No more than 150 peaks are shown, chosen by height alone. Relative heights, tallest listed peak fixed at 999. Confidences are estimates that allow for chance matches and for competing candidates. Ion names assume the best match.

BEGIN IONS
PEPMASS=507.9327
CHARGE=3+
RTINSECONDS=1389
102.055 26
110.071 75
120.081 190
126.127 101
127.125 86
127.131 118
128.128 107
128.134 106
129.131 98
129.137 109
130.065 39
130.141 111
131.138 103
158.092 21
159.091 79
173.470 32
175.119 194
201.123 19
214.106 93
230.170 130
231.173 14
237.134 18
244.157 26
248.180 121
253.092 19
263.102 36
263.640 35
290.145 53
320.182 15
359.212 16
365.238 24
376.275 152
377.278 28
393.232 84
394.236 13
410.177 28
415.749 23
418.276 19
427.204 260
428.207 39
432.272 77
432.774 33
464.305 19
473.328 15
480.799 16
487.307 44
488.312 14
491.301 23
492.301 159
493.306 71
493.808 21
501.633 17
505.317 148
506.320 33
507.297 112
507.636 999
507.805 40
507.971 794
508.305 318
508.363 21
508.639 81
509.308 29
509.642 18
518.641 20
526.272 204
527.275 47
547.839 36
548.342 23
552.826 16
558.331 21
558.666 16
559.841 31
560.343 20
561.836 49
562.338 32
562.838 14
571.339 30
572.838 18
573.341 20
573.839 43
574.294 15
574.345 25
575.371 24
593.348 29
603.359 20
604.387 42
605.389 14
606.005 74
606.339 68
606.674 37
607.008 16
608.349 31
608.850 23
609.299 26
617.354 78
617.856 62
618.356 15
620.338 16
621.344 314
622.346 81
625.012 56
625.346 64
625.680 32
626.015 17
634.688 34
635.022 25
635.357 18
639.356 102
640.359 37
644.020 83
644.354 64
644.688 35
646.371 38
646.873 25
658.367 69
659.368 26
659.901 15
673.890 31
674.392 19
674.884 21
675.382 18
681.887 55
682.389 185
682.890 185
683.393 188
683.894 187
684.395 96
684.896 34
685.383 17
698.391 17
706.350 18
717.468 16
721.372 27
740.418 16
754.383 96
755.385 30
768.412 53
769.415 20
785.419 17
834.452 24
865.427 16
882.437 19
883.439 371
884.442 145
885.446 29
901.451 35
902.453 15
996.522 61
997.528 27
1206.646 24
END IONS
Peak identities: 883.439 [b5], 621.344 [b3], 427.204 [y3], 526.272 [y4], 175.119 [y1], 120.081 [imm(F)], 492.301 [b2], 884.442 [b5 M+1], 230.170 [whole tag], 127.131 [reporter], 130.141 [reporter], 129.137 [reporter], 128.128 [reporter], 128.134 [reporter], 131.138 [reporter], 639.356 [y5], 126.127 [reporter], 129.131 [reporter], 754.383 [y6], 214.106 [y3++], 127.125 [reporter], 393.232 [b1], 622.346 [b3 M+1], 110.071 [imm(H)], 493.306 [b2 M+1], 996.522 [b6], 290.145 [y2], 768.412 [b4], 527.275 [y4 M+1], 428.207 [y3 M+1], 640.359 [y5 M+1], 263.102 [int FN[Deamidated]], 901.451 [y7], 263.640 [y4++], 755.385 [y6 M+1], 593.348 [a3], 885.446 [b5 M+2], 410.177 [y3-NH3], 997.528 [b6 M+1], 102.055 [imm(E)], 365.238 [a1], 158.092 [y1-NH3], 769.415 [b4 M+1], 253.092 [int HD], 464.305 [a2], 237.134 [int VH], 740.418 [a4], 865.427 [b5-H2O], 902.453 [y7 M+1], 320.182 [y5++], 231.173 [whole tag M+1], 394.236 [b1 M+1]
Matches:
#1 [TMT6plex]-YVEFN[Deamidated]LVHDR [0.99]
Precursor mass error: -4.2 ppm | Matched intensity: 41% | Protein match: coproporphyrinogen oxidase (CTHT_0005000, G0RY10) | Position in protein: 276-285 | Protein's organism: Chaetomium thermophilum | Measured neutral mass: 1520.776 Da | Order not shown by the fragments: none

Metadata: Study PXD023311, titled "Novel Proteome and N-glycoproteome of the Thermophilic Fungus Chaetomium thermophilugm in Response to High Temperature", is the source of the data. organism=Thermochaetoides thermophila. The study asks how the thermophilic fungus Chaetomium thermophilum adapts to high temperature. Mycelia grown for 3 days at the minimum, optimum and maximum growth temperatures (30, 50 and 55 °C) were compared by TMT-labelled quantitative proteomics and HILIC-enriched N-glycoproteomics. Experimental condition: strain: CGMCC 3.17990; material: mycelium; medium: CCM medium; time: 3 days growth; temperature: 30, 50 and 55 °C mixed in one TMT set; fraction: 11. The digestion used trypsin. Measured on Q Exactive Plus (HCD).